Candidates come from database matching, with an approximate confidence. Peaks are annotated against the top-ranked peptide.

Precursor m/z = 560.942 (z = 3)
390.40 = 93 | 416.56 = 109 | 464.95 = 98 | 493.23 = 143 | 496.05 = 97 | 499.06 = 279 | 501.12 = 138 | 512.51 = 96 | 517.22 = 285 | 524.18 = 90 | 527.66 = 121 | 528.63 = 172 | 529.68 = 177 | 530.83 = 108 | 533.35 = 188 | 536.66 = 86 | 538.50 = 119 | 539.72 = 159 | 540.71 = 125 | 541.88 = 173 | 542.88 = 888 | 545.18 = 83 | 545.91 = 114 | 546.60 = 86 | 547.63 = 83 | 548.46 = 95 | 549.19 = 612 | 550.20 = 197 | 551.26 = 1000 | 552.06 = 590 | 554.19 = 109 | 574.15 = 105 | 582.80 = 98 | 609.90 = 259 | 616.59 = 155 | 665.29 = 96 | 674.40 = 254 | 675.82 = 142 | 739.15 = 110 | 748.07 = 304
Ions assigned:
533.35  b10++
582.80  b11++
609.90  y12++
616.59  y6
674.40  y13++
748.07  y14++
Proposed sequence: DAFESGKSNEVTATPK
Conf.: highly likely
PTMs: none
Calculated monoisotopic mass: 1679.8002 Da
Matched intensity: 15%
Backbone bonds with an ion: 5 of 15
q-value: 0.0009
Measured neutral mass: 1679.804 Da

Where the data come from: Organisms in this study: Bathymodiolus thermophilus and Bathymodiolus azoricus. Sample conditions: material: gill tissue. The digest was prepared with trypsin. The fragment scans are low resolution (about ±0.5 m/z).